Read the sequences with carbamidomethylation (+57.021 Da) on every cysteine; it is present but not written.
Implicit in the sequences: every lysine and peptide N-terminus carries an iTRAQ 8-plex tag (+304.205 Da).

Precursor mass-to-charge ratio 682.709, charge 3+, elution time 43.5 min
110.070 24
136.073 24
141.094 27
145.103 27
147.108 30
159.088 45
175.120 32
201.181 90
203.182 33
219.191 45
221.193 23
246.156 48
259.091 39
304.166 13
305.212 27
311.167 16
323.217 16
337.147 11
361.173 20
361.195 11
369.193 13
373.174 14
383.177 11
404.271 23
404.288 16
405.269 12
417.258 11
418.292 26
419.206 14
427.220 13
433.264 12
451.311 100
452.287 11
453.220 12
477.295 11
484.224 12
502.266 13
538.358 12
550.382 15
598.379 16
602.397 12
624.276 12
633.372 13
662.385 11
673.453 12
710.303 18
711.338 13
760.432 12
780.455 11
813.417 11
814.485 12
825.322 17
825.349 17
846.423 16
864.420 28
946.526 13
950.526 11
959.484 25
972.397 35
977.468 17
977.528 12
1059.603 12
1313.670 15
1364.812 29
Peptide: VSINLPDNEISLANSR - uncertain
Labelled peaks:
175.120 y1
305.212 cleaved tag
404.288 b1
502.266 y9(2+)
760.432 y7
813.417 y15-NH3(2+)
814.485 b5-NH3

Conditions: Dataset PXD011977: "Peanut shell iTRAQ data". The sample was obtained from Arachis hypogaea. Conditions of this sample: run type: fraction series; material: shell; extract: high-pH reversed-phase peptide fraction; itraq channels: mixed treatment conditions. Protein cleavage by trypsin. MS used: TripleTOF 5600.